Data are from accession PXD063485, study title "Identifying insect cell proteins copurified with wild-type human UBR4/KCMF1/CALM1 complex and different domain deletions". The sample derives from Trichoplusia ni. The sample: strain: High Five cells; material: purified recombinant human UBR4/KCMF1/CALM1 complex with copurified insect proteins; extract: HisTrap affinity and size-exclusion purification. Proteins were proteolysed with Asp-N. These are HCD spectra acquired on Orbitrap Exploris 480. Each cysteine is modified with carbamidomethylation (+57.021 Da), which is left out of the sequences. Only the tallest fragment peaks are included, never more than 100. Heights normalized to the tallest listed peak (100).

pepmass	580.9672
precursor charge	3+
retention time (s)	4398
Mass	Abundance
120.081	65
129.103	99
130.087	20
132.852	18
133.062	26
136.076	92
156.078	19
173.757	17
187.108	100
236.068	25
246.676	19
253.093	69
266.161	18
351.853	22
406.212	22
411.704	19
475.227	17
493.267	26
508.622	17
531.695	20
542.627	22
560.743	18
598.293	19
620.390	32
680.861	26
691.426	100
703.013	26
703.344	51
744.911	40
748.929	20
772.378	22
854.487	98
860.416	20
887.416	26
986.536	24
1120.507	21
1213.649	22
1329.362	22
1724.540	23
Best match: DHKFDLMYAKRAFV (confidence 0.99)
Chemical formula: C81H121N21O20S
Backbone bonds with an ion: 9 of 13
Precursor neutral mass: 1739.880 Da
Residues whose order the peaks leave open: D5-L6, K10-R11, A12-V14
Ion assignments:
m/z 120.081: immonium F
m/z 136.076: immonium Y
m/z 253.093: b2+
m/z 266.161: int HK
m/z 493.267: y8++
m/z 542.627: y13+++
m/z 620.390: y5+
m/z 680.861: y11++
m/z 691.426: y6+
m/z 703.344: b11++
m/z 744.911: y12++
m/z 854.487: y7+
m/z 887.416: b7+
m/z 1213.649: y10+